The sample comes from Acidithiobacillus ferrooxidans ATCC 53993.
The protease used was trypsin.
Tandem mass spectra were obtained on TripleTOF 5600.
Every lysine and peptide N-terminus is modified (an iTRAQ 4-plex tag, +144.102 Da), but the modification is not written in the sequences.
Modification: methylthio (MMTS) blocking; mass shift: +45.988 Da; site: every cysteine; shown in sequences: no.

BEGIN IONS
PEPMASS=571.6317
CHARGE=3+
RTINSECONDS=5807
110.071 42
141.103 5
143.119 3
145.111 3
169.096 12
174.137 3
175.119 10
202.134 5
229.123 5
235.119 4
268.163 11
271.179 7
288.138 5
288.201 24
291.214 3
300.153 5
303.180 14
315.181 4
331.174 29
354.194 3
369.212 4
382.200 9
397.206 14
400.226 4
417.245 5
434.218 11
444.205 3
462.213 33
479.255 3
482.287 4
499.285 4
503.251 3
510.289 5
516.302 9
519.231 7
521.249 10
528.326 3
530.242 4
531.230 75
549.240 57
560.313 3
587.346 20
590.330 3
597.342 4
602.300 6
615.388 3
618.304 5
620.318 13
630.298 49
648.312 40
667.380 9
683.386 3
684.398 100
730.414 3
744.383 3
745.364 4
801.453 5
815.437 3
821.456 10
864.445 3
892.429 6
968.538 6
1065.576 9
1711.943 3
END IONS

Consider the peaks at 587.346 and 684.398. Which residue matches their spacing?
The gap amounts to 97.052; the matching residue is proline (P) at residue mass 97.053.

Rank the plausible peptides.
GEMSVPFHPAVELR
Est. probability: 99%

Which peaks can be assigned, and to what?
684.398  y6
531.230  b4-H2O
549.240  b4
630.298  b5-H2O
110.071  Imm-H
648.312  b5
462.213  b3
331.174  b2
288.201  y2
587.346  y5
303.180  a2
397.206  internal-PAVE
620.318  a5
169.096  internal-PA
268.163  internal-PAV
434.218  a3
175.119  y1
521.249  a4
821.456  y7
667.380  y6-NH3
1065.576  y9
271.179  y2-NH3
892.429  b7
968.538  y8
300.153  internal-AVE
141.103  internal-PA-CO
510.289  internal-PAVEL
417.245  y3
202.134  b1
499.285  y4-NH3
745.364  b6
235.119  internal-HP
400.226  y3-NH3
145.111  cleaved tag
174.137  a1
444.205  b3-H2O
Probable second peptide in the scan: VVGQSEAVAAVSNAIR, charge 3, m/z 572.32; its peaks: b4 528.326, y5 560.313, y7 730.414, y8 801.453, b7 815.437